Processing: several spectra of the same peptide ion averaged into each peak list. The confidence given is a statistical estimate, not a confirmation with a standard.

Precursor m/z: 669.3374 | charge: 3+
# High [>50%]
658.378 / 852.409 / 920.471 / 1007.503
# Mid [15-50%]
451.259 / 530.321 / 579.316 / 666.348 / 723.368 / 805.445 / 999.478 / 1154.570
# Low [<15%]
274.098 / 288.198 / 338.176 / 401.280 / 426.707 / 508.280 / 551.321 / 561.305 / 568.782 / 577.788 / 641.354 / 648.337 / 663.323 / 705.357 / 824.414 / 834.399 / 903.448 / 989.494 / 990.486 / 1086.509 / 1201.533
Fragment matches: 288.198 (y2 +LR) | 401.280 (y3 +I) | 530.321 (y4 +E) | 658.378 (y5 +Q) | 805.445 (y6 +F) | 920.471 (y7 +D) | 1007.503 (y8 +S) | 1154.570 (y9 +F) | 577.788 (y9 2+) | 338.176 (b3 +HSI) | 451.259 (b4 +I) | 508.280 (b5 +G) | 579.316 (b6 +A) | 666.348 (b7 +S) | 723.368 (b8 +G) | 852.409 (b9 +E) | 426.707 (b9 2+) | 999.478 (b10 +F) | 1086.509 (b11 +S) | 1201.533 (b12 +D) | 641.354 (y5-NH3) | 903.448 (y7-NH3) | 989.494 (y8-H2O) | 568.782 (y9-H2O 2+) | 561.305 (b6-H2O) | 648.337 (b7-H2O) | 705.357 (b8-H2O) | 834.399 (b9-H2O) | 551.321 (a6) | 824.414 (a9) | 663.323 (prec-H2O 3+) | 274.098 (int. SGE) | 990.486 (y8-H2O isotope)
Leading candidate: HSIIGASGEFSDFQEILR, very high
PTMs: none | Chemical formula: C89H136N24O29 | Theoretical neutral mass: 2004.9905 Da | Stretches of unproven order: H1-I3, L17-R18

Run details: Taxonomy: Zea mays. How were the ions fragmented? By CID.